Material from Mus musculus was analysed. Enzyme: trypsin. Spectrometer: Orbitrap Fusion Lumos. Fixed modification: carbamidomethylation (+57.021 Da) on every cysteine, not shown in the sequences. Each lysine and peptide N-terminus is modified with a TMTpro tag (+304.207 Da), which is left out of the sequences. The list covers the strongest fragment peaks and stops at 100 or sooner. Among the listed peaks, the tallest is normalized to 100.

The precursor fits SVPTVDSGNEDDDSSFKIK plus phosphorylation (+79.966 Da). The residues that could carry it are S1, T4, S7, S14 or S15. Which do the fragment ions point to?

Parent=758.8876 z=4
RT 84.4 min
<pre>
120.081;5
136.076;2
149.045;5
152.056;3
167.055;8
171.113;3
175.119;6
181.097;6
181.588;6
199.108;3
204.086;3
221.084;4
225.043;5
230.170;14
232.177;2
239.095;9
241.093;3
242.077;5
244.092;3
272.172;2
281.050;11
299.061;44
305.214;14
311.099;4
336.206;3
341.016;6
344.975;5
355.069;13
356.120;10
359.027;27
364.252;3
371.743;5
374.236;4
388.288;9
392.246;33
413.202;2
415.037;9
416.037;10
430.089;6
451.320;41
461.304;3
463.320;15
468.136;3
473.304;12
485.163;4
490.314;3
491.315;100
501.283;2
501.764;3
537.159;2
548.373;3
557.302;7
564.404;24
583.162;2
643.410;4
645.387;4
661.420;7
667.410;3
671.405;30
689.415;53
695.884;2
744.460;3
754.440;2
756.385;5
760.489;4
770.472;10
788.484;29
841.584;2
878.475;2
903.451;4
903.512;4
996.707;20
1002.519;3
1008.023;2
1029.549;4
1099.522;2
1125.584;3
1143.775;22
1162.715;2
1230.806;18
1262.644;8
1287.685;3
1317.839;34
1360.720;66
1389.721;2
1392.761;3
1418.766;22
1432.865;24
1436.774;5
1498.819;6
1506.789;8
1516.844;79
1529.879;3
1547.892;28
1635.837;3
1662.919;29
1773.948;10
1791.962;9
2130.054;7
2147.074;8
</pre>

The answer is S7, corresponding to SVPTVDS[+79.9663]GNEDDDSSFKIK. With the modification on S7 there is a fit to b4 at 689.415, b5 at 788.484 and b6 at 903.512; with it on T4 there is not. Placement on S7 fits b1 at 392.246, b2 at 491.315 and b4 at 689.415; placement on S1 does not. The assignment to S7 agrees with y6 at 1317.839, y8 at 1547.892 and y9 at 1662.919, while the assignment to S14 does not.

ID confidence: 99%
Assignments:
mz,ion
491.315,b2
689.415,b4
451.320,y1
1317.839,y6
392.246,b1
671.405,b4-H2O
788.484,b5
1662.919,y9
1547.892,y8
1432.865,y7
564.404,y2
1143.775,y4
996.707,y3
1230.806,y5
463.320,a2
305.214,intact tag
473.304,b2-H2O
770.472,b5-H2O
1773.948,y10-H2O
1791.962,y10
2147.074,y14-H3PO4
661.420,a4
181.097,internal PT-H2O
120.081,F immonium
903.512,b6
760.489,a5
1029.549,b8-H3PO4
667.410,internal SFK
171.113,internal PT-CO
1529.879,y8-H2O
244.092,internal NE
364.252,a1
199.108,internal PT
413.202,internal PTVD
754.440,internal SSFK